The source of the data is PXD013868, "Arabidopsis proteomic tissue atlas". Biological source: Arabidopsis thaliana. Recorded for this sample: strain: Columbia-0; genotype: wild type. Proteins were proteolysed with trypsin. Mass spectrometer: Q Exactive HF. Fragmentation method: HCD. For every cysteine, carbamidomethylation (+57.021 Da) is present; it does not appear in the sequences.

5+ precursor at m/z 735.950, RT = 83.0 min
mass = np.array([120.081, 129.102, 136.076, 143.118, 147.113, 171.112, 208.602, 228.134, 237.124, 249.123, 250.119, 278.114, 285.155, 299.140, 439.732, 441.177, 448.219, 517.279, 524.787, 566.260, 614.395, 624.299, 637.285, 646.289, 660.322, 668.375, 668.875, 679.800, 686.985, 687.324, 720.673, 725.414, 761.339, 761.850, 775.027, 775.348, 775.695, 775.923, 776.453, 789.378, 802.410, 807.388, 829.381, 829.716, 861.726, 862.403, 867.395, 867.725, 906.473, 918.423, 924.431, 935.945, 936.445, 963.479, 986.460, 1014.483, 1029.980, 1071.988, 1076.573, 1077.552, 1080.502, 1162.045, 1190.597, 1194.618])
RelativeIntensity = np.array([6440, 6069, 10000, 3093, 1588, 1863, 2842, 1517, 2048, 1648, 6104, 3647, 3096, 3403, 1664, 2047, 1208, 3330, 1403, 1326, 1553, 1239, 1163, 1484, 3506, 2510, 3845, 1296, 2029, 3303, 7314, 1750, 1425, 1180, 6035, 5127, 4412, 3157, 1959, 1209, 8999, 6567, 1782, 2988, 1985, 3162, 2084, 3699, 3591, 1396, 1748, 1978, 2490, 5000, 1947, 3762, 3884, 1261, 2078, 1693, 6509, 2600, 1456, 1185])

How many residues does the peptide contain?
It has 32 residues.

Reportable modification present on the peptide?
Modifications to report: none.

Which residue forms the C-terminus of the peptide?
That is lysine (K).

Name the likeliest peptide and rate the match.
LKDSTDFVGLNYYTSTFSNHNEKPDPSTPSWK (prob. 0.99)

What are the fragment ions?
147.11 is y1 +K; 517.28 is y4 +PSW; 802.41 is y7 +PST; 1014.48 is y9 +PD; 862.40 is y15 2+; 935.95 is y16 2+ +F; 624.30 is y16 3+; 986.46 is y17 2+ +T; 1029.98 is y18 2+ +S; 686.99 is y18 3+; 1080.50 is y19 2+ +T; 720.67 is y19 3+; 1162.05 is y20 2+ +Y; 775.03 is y20 3+; 829.38 is y21 3+ +Y; 867.40 is y22 3+ +N; 660.32 is b6; 807.39 is b7 +F; 963.48 is b9 +VG; 1076.57 is b10 +L; 1190.60 is b11 +N; 129.10 is y1-H2O; 1071.99 is y19-NH3 2+; 789.38 is b7-H2O; 143.12 is int GL-CO; 171.11 is int GL; 228.13 is int LN; 249.12 is int TF; 250.12 is int NY-CO; 278.11 is int NY; 285.16 is int GLN; 441.18 is int NYY; 448.22 is int GLNY; 120.08 is immonium F; 136.08 is immonium Y; 687.32 is y18 3+ M+1; 829.72 is y21 3+ M+1; 867.73 is y22 3+ M+1; 936.45 is y16 2+ M+1